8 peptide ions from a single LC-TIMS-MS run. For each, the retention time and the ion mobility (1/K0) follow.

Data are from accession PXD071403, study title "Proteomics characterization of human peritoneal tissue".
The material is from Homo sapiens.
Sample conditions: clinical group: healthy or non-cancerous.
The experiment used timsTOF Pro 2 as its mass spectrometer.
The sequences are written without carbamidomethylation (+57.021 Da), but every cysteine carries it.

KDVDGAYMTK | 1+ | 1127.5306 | 6.8 min | 1.398
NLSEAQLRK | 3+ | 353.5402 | 7.1 min | 0.678
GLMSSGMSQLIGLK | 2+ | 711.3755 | 32.0 min | 0.970
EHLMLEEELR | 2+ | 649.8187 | 19.4 min | 0.914
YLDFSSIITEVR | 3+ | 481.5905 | 35.7 min | 0.784
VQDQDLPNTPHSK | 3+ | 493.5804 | 7.2 min | 0.765
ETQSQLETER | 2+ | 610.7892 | 7.3 min | 0.880
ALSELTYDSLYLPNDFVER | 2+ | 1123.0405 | 35.4 min | 1.201